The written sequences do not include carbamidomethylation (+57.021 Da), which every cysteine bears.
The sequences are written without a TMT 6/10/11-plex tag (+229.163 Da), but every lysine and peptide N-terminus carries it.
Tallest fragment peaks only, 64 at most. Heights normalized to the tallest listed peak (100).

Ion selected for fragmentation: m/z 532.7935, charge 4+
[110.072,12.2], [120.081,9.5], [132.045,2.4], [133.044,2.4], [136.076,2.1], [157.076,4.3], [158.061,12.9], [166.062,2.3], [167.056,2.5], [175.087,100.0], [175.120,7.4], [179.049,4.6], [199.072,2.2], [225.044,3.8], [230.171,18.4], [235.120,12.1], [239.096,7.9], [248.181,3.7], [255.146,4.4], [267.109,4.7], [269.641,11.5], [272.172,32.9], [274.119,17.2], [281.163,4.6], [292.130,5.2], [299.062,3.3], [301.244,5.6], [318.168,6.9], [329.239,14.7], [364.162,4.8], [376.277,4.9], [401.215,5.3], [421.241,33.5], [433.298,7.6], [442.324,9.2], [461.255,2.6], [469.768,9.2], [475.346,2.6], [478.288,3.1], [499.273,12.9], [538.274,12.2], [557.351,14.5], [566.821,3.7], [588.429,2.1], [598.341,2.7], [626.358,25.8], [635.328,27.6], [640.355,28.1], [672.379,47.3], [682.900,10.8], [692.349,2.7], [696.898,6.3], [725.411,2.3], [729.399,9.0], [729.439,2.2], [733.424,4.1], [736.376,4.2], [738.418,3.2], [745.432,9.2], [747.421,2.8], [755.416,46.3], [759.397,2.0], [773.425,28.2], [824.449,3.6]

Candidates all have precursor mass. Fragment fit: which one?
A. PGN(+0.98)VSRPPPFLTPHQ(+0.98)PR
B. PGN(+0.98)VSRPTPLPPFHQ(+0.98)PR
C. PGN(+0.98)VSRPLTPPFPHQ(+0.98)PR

A, PGN(+0.98)VSRPPPFLTPHQ(+0.98)PR.

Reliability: firm
Fragment matches:
ion	m/z
imm. H	110.072
imm. F	120.081
y1	175.120
tag ion	230.171
y2-NH3	255.146
y4 2+	269.641
y2	272.172
y5 2+	318.168
internal PHQ(+0.98)	364.162
y3	401.215
b6 2+	421.241
b7-NH3 2+	461.255
b7 2+	469.768
b3	499.273
y4	538.274
b9 2+	566.821
b4	598.341
y5	635.328
b10 2+	640.355
b11 2+	696.898
y6	736.376
b12-H2O 2+	738.418
b12 2+	747.421
b6-NH3	824.449